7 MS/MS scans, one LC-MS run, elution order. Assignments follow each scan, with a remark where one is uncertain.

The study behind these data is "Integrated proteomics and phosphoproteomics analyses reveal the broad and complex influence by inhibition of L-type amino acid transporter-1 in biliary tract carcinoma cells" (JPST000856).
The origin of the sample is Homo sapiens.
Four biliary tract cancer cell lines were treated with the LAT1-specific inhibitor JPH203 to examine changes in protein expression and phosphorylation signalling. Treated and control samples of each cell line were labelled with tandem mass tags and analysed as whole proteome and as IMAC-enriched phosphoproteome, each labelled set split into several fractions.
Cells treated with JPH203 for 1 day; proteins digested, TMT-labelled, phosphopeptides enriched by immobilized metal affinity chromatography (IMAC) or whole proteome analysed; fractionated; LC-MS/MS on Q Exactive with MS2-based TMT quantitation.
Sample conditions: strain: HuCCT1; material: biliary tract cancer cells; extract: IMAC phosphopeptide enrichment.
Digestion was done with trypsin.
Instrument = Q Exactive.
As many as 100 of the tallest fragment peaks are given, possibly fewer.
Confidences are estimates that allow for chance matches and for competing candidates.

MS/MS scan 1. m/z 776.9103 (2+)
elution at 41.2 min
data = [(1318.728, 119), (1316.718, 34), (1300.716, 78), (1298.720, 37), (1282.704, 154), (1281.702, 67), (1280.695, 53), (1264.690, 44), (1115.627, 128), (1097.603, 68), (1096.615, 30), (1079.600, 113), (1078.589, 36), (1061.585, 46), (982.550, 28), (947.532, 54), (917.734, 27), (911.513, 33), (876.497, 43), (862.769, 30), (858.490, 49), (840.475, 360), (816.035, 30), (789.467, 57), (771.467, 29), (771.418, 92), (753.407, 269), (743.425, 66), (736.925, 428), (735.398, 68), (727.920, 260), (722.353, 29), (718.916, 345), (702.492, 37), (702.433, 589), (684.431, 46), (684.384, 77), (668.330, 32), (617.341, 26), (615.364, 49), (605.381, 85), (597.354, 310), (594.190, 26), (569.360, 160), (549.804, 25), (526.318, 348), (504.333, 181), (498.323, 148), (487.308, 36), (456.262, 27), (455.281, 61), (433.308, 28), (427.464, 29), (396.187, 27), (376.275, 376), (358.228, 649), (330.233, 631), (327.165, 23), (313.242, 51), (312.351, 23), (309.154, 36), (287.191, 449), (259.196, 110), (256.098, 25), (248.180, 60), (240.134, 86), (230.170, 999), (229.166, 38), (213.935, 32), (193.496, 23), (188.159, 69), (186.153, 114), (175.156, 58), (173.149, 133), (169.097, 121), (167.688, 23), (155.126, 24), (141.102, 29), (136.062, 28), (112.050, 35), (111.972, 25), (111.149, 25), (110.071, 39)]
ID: (+229.16)-GAPAASS(+79.97)PTQK(+229.16)
Est. probability: 0.70
Close rivals: (+229.16)-GAPAAS(+79.97)SPTQK(+229.16) [0.25]
The fragments leave the site open.
Fragment annotation (first sequence): 141.102 (internal AP-CO); 169.097 (internal AP); 230.170 (whole tag); 240.134 (internal APA); 259.196 (a1); 287.191 (b1); 309.154 (internal PTQ-H2O); 327.165 (internal PTQ); 330.233 (a2); 358.228 (b2); 376.275 (y1); 455.281 (b3); 487.308 (y2-NH3); 498.323 (a4); 504.333 (y2); 526.318 (b4); 569.360 (a5); 597.354 (b5); 605.381 (y3); 684.384 (b6); 702.433 (y4); 727.920 (precursor-H3PO4++); 753.407 (b7-H3PO4); 858.490 (y6-H3PO4); 1097.603 (y9-H3PO4)

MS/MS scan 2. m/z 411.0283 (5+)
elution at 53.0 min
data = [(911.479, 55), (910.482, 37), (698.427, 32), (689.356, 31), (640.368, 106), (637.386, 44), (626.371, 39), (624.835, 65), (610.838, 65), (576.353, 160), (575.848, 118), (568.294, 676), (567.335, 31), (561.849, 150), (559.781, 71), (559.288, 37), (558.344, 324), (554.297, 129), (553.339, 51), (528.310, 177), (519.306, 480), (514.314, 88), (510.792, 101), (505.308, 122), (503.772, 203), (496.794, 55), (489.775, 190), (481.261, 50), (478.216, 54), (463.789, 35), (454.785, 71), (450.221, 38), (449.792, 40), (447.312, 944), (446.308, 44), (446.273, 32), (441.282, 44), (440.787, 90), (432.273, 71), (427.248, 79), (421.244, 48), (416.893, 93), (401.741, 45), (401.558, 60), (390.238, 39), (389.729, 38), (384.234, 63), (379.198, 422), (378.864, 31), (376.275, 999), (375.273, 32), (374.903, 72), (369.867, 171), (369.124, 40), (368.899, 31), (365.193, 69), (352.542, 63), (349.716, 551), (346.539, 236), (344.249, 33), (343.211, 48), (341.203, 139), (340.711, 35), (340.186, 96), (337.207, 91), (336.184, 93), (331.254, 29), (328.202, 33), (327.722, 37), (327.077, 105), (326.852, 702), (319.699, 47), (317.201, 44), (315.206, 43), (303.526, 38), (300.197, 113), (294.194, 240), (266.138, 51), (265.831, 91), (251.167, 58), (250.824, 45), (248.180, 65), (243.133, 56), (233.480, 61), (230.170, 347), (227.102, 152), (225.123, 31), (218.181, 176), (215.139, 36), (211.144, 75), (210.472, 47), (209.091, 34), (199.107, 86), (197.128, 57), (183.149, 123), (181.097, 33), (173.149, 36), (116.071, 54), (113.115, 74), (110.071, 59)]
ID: (+229.16)-RSRS(+79.97)PLELEPEAK(+229.16) as its M+1 isotope
Est. probability: 0.98
Bond coverage: 9 of 12
Fragment annotation: 183.149 (internal PL-CO); 199.107 (internal EP-CO); 209.091 (internal EP-H2O); 210.472 (b3+++); 211.144 (internal PL); 215.139 (internal LE-CO); 225.123 (internal LE-H2O); 227.102 (internal EP); 230.170 (whole tag); 243.133 (internal LE); 266.138 (b4+++); 315.206 (b3++); 328.202 (y4-H2O++); 336.184 (b6+++); 337.207 (y4++); 340.186 (internal PLE); 349.716 (b4-H3PO4++); 376.275 (y1); 379.198 (b7+++); 416.893 (b8+++); 447.312 (y2); 454.785 (b6-H3PO4++); 503.772 (b6++); 519.306 (b7-H3PO4++); 558.344 (y3-H2O); 559.288 (b7-H2O++); 559.781 (b7-NH3++); 568.294 (b7++); 575.848 (b8-H3PO4++); 576.353 (y3); 624.835 (b8++); 640.368 (b9-H3PO4++); 689.356 (b9++); 698.427 (b4-H3PO4)

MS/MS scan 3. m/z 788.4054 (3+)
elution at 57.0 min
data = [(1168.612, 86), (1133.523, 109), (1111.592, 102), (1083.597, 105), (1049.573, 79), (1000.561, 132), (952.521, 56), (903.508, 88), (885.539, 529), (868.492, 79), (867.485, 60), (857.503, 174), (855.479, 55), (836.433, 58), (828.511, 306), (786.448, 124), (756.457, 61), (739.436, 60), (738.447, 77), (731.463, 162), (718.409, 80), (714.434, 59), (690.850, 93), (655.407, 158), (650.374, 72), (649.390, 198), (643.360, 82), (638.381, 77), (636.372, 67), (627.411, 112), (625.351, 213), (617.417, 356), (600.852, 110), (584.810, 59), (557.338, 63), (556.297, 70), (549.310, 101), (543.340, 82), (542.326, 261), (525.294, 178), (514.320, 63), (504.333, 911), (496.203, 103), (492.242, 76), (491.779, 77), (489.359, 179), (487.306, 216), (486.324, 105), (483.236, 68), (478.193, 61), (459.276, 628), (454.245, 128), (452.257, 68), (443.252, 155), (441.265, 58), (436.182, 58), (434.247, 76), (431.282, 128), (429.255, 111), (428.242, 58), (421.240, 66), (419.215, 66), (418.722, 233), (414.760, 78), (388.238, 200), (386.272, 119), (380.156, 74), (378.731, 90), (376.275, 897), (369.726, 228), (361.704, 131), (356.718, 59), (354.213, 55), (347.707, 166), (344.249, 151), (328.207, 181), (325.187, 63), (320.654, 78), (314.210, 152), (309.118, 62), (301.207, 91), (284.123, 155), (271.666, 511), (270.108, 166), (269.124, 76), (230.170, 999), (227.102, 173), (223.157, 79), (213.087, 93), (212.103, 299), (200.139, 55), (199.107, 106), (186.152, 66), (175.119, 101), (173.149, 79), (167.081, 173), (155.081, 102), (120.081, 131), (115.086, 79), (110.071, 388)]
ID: (+229.16)-RSS(+79.97)ITEPEGPN(+0.98)GPNIQK(+229.16)
Est. probability: 0.90
Precursor mass error: +0.3 ppm | Bond coverage: 11 of 16
Fragment annotation: 155.081 (internal GP); 199.107 (internal EP-CO); 212.103 (internal PN); 213.087 (internal PN(+0.98)); 227.102 (internal EP); 230.170 (whole tag); 269.124 (internal GPN); 270.108 (internal GPN(+0.98)); 271.666 (b3-H3PO4++); 284.123 (internal PEG); 320.654 (b3++); 325.187 (internal PNI); 328.207 (b4-H3PO4++); 376.275 (y1); 378.731 (b5-H3PO4++); 386.272 (b1); 414.760 (y5++); 443.252 (b6-H3PO4++); 483.236 (b6-H2O++); 486.324 (y2-H2O); 487.306 (y2-NH3); 491.779 (b7-H3PO4++); 492.242 (b6++); 496.203 (internal PEGPN(+0.98)); 504.333 (y2); 542.326 (b3-H3PO4); 549.310 (y8++); 556.297 (b8-H3PO4++); 584.810 (b9-H3PO4++); 617.417 (y3); 655.407 (b4-H3PO4); 690.850 (b11-H3PO4++); 714.434 (y4-NH3); 731.463 (y4); 756.457 (b5-H3PO4); 828.511 (y5); 885.539 (y6); 1000.561 (y7); 1111.592 (b8-H3PO4); 1168.612 (b9-H3PO4)

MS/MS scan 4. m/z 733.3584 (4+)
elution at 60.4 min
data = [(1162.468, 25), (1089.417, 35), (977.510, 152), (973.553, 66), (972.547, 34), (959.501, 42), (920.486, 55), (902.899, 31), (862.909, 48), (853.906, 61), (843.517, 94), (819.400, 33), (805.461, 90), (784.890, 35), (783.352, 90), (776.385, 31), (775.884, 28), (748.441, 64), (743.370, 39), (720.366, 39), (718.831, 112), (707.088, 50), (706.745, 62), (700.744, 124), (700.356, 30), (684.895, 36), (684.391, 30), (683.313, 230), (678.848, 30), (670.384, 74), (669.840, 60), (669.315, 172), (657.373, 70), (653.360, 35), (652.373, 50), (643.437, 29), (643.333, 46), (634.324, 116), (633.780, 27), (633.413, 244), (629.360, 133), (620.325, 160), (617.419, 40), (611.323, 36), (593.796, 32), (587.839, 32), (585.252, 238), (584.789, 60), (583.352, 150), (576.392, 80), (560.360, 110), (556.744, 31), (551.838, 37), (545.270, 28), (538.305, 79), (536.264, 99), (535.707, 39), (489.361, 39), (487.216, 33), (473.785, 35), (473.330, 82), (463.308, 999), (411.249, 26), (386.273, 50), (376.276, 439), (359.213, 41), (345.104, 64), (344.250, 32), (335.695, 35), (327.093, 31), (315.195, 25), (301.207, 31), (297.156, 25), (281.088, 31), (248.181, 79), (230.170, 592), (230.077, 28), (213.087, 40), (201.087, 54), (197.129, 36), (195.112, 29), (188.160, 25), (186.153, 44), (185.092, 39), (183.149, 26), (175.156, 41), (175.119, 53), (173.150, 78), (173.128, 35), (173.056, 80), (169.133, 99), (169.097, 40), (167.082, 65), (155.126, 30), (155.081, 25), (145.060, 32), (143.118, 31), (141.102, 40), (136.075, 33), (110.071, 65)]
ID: (+229.16)-RQS(+79.97)SPSC(+57.02)GPVAETSSIGN(+0.98)GDGISK(+229.16)
Est. probability: 0.90
Precursor mass error: +5.1 ppm | Bond coverage: 15 of 23
Fragment annotation: 145.060 (internal GN(+0.98)-CO); 155.081 (internal GP); 167.082 (internal SP-H2O); 169.133 (internal PV-CO); 173.056 (internal GN(+0.98)); 185.092 (internal SP); 197.129 (internal PV); 201.087 (internal AE); 230.077 (internal GN(+0.98)G); 230.170 (whole tag); 335.695 (b4-H3PO4++); 345.104 (internal GN(+0.98)GD); 376.276 (y1); 386.273 (b1); 463.308 (y2); 536.264 (b8-H3PO4++); 556.744 (b7++); 576.392 (y3); 583.352 (b3-H3PO4); 584.789 (b9-H3PO4++); 585.252 (b8++); 633.413 (y4); 633.780 (b9++); 634.324 (b10-H3PO4++); 669.840 (b11-H3PO4++); 670.384 (b4-H3PO4); 683.313 (b10++); 718.831 (b11++); 748.441 (y5); 783.352 (b12++); 784.890 (b13-H3PO4++); 805.461 (y6); 920.486 (y7); 959.501 (y8-H2O); 977.510 (y8)

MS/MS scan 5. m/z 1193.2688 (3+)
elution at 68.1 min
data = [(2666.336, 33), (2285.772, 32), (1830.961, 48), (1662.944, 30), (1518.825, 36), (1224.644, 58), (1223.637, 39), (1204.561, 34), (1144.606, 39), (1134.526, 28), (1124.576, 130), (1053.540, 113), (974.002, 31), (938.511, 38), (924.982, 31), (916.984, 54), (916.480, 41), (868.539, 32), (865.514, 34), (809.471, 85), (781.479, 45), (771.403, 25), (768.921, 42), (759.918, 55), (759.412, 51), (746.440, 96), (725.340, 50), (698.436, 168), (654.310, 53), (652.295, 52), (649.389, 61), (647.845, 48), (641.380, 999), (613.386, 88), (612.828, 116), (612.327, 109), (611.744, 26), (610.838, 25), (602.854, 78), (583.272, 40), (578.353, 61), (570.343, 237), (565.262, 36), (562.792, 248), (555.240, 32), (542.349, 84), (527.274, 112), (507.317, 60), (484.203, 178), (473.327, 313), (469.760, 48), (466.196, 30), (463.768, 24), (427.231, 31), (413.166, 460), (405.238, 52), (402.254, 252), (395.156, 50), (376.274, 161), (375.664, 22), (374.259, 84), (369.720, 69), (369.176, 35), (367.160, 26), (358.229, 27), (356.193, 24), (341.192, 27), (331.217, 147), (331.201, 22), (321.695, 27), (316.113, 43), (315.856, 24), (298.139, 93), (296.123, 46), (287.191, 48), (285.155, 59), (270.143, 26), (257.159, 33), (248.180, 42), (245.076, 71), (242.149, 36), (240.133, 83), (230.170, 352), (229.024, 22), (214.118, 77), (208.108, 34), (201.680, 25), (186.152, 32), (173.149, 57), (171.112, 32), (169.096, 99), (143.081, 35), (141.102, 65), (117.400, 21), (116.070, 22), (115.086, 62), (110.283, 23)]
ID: (+229.16)-TAPAAPAEDAVAAAAAAPSEPSEPSRPS(+79.97)PQPK(+229.16)
Est. probability: 0.75
Close rivals: (+229.16)-TAPAAPAEDAVAAAAAAPSEPSEPS(+79.97)RPSPQPK(+229.16) [0.10]
The fragments leave the site open.
Fragment annotation (first sequence): 214.118 (internal AAA); 230.170 (whole tag); 240.133 (internal APA); 242.149 (internal AVA); 285.155 (internal AAAA); 298.139 (internal PAE); 316.113 (internal AED); 331.217 (b1); 341.192 (internal PSR); 369.176 (internal APAE); 374.259 (a2); 376.274 (y1); 402.254 (b2); 413.166 (internal PAED); 473.327 (y2); 484.203 (internal PAEDA); 542.349 (a4); 570.343 (b4); 583.272 (internal PAEDAV); 602.854 (y9-H3PO4++); 613.386 (a5); 641.380 (b5); 698.436 (y4); 759.412 (y12-H3PO4++); 759.918 (y12-H3PO4++ M+1); 781.479 (a7); 809.471 (b7); 938.511 (b8); 1053.540 (b9); 1124.576 (b10); 1223.637 (b11); 1224.644 (b11 M+1); 1830.961 (y15-H3PO4)

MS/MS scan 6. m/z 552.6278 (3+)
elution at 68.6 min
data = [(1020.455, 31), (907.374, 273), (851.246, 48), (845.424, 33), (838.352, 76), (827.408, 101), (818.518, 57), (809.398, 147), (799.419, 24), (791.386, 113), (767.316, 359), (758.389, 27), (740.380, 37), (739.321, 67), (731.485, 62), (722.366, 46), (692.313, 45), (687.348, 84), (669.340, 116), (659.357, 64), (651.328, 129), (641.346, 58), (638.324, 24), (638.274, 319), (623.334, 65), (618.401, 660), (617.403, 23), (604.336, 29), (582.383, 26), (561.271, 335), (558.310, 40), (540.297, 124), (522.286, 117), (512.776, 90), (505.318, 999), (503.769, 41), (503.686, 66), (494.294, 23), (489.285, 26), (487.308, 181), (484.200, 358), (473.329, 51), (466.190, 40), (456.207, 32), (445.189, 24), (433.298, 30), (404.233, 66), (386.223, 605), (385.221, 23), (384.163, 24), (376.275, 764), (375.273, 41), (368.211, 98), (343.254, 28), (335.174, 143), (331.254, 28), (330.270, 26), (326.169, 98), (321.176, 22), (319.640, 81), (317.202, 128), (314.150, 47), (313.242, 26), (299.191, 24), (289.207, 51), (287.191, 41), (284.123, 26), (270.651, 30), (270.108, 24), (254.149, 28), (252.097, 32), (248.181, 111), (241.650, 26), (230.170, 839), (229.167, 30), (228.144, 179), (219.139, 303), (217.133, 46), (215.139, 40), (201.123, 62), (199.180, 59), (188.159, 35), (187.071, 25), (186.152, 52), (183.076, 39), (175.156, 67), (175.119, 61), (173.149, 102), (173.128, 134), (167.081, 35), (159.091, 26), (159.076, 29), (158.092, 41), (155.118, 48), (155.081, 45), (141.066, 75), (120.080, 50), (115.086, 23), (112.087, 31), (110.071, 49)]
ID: (+229.16)-SS(+79.97)PGEASLLEK(+229.16)
Est. probability: 0.99
Precursor mass error: +1.9 ppm | Bond coverage: 9 of 10
Fragment annotation: 141.066 (internal AS-H2O); 155.081 (internal PG); 159.076 (internal AS); 173.128 (internal SL-CO); 187.071 (internal GE); 201.123 (internal SL); 230.170 (whole tag); 284.123 (internal PGE); 289.207 (a1); 317.202 (b1); 376.275 (y1); 386.223 (b2-H3PO4); 456.207 (a2); 466.190 (b2-H2O); 484.200 (b2); 487.308 (y2-H2O); 505.318 (y2); 540.297 (b4-H3PO4); 618.401 (y3); 638.274 (b4); 669.340 (b5-H3PO4); 731.485 (y4); 739.321 (a5); 740.380 (b6-H3PO4); 767.316 (b5); 818.518 (y5); 827.408 (b7-H3PO4); 838.352 (b6); 907.374 (b7-H2O); 1020.455 (b8-H2O)

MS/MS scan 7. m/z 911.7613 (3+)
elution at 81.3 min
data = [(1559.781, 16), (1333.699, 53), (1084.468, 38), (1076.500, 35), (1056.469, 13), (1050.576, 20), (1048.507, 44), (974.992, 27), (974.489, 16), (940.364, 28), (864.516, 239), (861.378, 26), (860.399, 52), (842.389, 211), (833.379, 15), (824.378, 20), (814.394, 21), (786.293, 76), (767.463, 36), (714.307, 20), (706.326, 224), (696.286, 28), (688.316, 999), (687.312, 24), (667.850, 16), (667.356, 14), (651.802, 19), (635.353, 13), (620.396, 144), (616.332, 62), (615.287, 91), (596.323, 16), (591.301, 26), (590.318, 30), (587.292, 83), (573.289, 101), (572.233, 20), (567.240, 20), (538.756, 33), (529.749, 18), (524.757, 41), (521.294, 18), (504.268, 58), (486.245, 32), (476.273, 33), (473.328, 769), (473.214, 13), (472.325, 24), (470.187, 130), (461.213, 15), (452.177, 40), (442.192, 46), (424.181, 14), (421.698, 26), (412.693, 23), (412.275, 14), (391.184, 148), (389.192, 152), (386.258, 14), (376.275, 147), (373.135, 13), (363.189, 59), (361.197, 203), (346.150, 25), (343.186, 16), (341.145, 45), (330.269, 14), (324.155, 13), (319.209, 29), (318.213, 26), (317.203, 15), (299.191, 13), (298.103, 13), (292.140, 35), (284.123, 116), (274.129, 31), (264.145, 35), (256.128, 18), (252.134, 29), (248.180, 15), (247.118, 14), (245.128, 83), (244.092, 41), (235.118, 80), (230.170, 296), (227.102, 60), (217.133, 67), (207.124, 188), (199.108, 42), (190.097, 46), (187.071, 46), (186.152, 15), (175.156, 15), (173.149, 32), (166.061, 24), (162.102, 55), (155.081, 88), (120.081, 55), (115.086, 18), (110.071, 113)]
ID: (+229.16)-C(+57.02)LS(+79.97)DPGPHPEPGEGEPFFPK(+229.16) as its M+1 isotope
Est. probability: 0.99
Bond coverage: 10 of 19
Fragment annotation: 110.071 (immonium H); 120.081 (immonium F); 230.170 (whole tag); 244.092 (internal GEG); 252.134 (internal PGP); 284.123 (internal EPG); 292.140 (internal GPH); 324.155 (internal PEP); 341.145 (internal PGEG); 373.135 (internal GEGE); 376.275 (y1); 389.192 (internal PGPH); 461.213 (internal PHPE); 470.187 (internal PGEGE); 473.328 (y2); 486.245 (internal PGPHP); 567.240 (internal PEPGEG); 590.318 (y8++); 615.287 (internal PGPHPE); 620.396 (y3); 667.356 (y10++); 767.463 (y4); 864.516 (y5); 974.489 (y16++); 974.992 (y16++ M+1); 1050.576 (y7); 1333.699 (y10); 1559.781 (y12)